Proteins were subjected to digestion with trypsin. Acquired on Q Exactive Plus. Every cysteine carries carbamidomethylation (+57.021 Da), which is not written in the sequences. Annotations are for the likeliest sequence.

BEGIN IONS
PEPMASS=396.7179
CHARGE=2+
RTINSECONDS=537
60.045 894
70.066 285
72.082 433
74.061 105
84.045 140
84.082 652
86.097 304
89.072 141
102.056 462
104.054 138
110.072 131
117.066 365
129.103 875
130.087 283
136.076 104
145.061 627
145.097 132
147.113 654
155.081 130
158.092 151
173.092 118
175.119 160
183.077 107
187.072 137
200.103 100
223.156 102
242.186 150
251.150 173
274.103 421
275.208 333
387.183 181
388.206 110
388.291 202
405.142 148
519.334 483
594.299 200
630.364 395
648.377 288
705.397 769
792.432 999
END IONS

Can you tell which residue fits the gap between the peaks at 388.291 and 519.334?
Difference 131.043, in line with methionine (M) (residue mass 131.040).

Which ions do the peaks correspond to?
147.113 -> y1+; 275.208 -> y2+; 388.291 -> y3+; 519.334 -> y4+; 648.377 -> y5+; 705.397 -> y6+; 145.061 -> b2+; 274.103 -> b3+; 405.142 -> b4+; 129.103 -> y1-H2O+; 130.087 -> y1-NH3+; 630.364 -> y5-H2O+; 60.045 -> a1+; 117.066 -> a2+; 388.206 -> precursor-NH3++; 792.432 -> precursor+; 187.072 -> internal-GE; 242.186 -> internal-IK; 84.045 -> imm(E-H2O); 84.082 -> imm(K-NH3); 86.097 -> imm(L/I); 102.056 -> imm(E); 104.054 -> imm(M)

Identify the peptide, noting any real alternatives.
SGEMIKK, 0.99

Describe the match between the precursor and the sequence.
Theoretical m/z 396.7178; mass error +0.2 ppm.

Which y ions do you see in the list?
y1, y2, y3, y4, y5 and y6.